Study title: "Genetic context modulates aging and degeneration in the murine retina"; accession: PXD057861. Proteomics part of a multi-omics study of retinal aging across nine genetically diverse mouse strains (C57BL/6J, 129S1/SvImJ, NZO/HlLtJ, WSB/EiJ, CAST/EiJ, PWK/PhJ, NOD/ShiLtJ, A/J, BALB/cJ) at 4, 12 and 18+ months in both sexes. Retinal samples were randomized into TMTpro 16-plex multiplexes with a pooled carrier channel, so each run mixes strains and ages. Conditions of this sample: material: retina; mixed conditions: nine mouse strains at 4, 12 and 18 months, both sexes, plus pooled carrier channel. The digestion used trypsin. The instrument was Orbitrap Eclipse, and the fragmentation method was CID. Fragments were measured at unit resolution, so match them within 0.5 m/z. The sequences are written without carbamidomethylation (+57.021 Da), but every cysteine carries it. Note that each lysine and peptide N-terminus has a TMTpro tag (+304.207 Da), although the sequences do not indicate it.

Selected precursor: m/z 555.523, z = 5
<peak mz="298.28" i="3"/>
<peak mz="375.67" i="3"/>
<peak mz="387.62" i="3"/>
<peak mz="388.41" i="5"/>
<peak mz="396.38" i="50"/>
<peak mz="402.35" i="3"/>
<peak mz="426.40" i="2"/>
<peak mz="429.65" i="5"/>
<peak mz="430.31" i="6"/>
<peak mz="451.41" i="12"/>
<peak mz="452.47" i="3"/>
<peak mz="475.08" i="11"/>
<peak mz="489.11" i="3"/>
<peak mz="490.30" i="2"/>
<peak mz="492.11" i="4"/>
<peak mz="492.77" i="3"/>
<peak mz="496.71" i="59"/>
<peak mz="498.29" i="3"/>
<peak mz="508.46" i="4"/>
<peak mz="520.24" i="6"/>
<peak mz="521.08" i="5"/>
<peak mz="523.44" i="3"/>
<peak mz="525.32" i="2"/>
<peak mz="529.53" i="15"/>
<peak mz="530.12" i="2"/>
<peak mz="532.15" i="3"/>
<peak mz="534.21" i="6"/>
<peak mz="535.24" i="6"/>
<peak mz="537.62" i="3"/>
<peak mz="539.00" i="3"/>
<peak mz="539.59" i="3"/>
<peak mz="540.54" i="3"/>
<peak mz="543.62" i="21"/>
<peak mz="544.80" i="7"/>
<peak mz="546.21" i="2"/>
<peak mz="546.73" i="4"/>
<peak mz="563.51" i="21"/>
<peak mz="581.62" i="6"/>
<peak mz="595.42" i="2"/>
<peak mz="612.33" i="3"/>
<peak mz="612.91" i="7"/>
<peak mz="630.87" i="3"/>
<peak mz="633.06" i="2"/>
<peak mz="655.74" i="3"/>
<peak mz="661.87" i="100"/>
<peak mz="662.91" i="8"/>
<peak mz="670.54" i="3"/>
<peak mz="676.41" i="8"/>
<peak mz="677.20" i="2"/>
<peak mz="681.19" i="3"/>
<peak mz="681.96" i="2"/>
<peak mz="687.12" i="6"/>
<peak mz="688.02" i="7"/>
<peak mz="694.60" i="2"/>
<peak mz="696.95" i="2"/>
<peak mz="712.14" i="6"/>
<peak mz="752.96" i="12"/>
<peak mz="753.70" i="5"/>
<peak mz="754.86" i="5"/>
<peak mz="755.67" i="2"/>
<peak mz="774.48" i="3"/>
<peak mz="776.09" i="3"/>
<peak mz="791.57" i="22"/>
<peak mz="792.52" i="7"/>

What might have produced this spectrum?
ESGDKPEAQKPNEK
P(correct): 99%

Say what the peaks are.
y4++ at 396.38; y1 at 451.41; y1 isotope at 452.47; y7+++ at 475.08; b5++ at 563.51; b10+++ at 661.87; y4 at 791.57; y4 isotope at 792.52